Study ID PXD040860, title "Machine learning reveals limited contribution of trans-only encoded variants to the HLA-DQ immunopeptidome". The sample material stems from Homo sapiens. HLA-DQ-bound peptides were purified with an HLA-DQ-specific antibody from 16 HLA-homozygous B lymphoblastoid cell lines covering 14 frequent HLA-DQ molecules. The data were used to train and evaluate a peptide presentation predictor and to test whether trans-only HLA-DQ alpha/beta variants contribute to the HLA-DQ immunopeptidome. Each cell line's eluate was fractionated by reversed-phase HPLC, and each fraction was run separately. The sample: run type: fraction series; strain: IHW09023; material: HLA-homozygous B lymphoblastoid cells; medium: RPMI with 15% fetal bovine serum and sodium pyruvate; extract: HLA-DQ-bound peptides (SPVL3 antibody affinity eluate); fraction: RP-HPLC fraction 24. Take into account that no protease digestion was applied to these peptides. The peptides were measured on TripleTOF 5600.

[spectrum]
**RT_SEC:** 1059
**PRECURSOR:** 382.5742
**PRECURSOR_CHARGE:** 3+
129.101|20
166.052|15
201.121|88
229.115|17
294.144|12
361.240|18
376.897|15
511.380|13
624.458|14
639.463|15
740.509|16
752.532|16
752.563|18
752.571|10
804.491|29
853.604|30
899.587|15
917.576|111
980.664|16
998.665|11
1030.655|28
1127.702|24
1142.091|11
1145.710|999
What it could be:
  DLLKRILKM[Oxidation] 80%
  DILKKKSEKG 5%
Different peptides fit this precursor.
Fragment assignments (top candidate):
  166.05 y1
  294.14 y2
  804.49 y6
  917.58 y7
  1030.66 y8
  229.12 b2
  980.66 b8
  740.51 y6-CH4SO
  361.24 b6-H2O++
  201.12 a2
  376.90 precursor-NH3+++